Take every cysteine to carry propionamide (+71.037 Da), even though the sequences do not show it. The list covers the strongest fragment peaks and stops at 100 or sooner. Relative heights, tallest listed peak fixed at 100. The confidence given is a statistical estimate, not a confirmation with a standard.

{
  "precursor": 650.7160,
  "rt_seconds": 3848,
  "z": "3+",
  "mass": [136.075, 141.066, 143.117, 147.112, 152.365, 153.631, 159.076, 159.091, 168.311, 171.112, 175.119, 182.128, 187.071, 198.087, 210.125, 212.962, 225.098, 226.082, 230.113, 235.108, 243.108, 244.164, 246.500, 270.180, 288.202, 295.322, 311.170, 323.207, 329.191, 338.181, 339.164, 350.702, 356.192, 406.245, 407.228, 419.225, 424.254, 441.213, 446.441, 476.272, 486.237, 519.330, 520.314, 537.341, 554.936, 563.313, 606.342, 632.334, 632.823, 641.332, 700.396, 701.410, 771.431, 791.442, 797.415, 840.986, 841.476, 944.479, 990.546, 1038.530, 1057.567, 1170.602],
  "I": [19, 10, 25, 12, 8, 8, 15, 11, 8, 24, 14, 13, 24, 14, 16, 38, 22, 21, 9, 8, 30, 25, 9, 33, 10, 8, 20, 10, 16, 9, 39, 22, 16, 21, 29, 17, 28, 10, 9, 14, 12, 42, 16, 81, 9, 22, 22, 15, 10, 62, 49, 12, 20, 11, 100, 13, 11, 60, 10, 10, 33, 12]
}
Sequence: GIVVGIKLDQGVAPLAGTNK (confidence 90%)
PTMs: none; Chemical formula: C87H152N24O26; Calculated mass: 1949.1310 Da; Precursor error: -2.5 ppm; Bonds covered: 8 of 19; Source protein: Fructose-bisphosphate aldolase B (ALDOB, Q3T0S5); Precursor neutral mass: 1949.126 Da
Annotation: 700.396 = y7; 270.180 = b3; 143.117 = a2; 171.112 = b2; 350.702 = y7++; 771.431 = y8; 419.225 = y4; 840.986 = y17++; 1170.602 = y12; 147.112 = y1; 791.442 = y16++
Likely also present: QNLFFSSLTSR, 2+, precursor 650.34. Ions: 175.119 = y1; 243.108 = b2; 356.192 = b3; 563.313 = y5; 797.415 = y7; 944.479 = y8; 1057.567 = y9

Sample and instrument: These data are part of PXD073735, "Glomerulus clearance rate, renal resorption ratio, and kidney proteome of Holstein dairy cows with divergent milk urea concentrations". Organism: Bos taurus. Conditions of this sample: strain: German Holstein; material: kidney cortex and medulla; medium: total mixed ration, 15% crude protein. Protein digestion was performed with trypsin. Instrument: Q Exactive HF.